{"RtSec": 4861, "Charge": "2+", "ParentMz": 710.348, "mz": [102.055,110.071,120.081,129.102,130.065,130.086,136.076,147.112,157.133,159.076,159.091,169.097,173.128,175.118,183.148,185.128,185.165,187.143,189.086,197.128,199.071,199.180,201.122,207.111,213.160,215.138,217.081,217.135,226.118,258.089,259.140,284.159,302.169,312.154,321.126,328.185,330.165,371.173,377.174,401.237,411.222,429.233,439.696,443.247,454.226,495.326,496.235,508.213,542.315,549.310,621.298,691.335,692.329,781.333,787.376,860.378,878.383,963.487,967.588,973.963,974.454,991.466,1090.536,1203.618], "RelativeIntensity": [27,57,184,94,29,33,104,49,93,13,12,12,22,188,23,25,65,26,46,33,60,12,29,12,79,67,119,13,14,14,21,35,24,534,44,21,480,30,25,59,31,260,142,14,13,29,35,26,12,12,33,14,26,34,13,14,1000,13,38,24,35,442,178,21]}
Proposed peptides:
1) DTLVLPC(+57.02)LMSDR	90%
Modified residues: carbamidomethylation on C7; Theoretical neutral mass: 1418.6898 Da; Explained intensity: 77%; Observed mass: 1418.681 Da; Order not fixed by the main ion series: D1-T2, S10-D11
Fragment ions: 878.383: y7, 312.154: b3-H2O, 330.165: b3, 991.466: y8, 429.233: b4, 175.118: y1, 1090.536: y9, 439.696: y7++, 217.081: b2, 213.160: internal LV, 215.138: internal TL, 185.165: internal LV-CO, 199.071: b2-H2O, 401.237: a4, 189.086: a2, 496.235: y8++, 781.333: y6, 621.298: y5, 197.128: internal TL-H2O, 411.222: b4-H2O, 371.173: internal LPC(+57.02), 508.213: y4, 187.143: internal TL-CO, 377.174: y3, 302.169: a3, 1203.618: y10, 860.378: y7-H2O, 258.089: internal PC(+57.02), 542.315: b5

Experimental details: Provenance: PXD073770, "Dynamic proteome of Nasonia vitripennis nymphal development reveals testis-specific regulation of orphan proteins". Species of origin: Nasonia vitripennis. Digestion enzyme: trypsin. The data come from Q Exactive HF.